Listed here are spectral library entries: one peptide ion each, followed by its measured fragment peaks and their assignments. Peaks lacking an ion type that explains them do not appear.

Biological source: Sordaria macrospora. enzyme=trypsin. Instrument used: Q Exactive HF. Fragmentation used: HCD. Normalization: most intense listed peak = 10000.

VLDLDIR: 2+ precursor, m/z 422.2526
72.082 [9321] "V immonium"
86.097 [6782] "L/I immonium"
175.119 [1934] "y1"
185.165 [6440] "a2"
213.159 [578] "b2"
271.175 [505] "y2-NH3"
288.203 [10000] "y2"
516.314 [544] "y4"
631.344 [3474] "y5"
744.424 [618] "y6"
ID confidence: almost certain

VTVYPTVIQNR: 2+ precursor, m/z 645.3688
136.076 [2028] "Y immonium"
171.113 [278] "int(PT-CO)"
173.129 [1487] "a2"
175.120 [904] "y1"
181.098 [187] "int(PT-H2O)"
183.113 [2888] "b2-H2O"
199.109 [577] "int(PT)"
201.124 [2358] "b2"
280.166 [290] "int(PTV-H2O)"
282.182 [5259] "b3-H2O"
298.177 [600] "int(PTV)"
300.192 [290] "b3"
414.240 [591] "y7^2"
417.221 [756] "y3"
530.306 [1064] "y4"
629.371 [901] "y5"
730.423 [1387] "y6"
809.467 [208] "y7-H2O"
810.445 [320] "y7-NH3"
827.475 [10000] "y7"
990.542 [2330] "y8"
1089.596 [850] "y9"
ID confidence: almost certain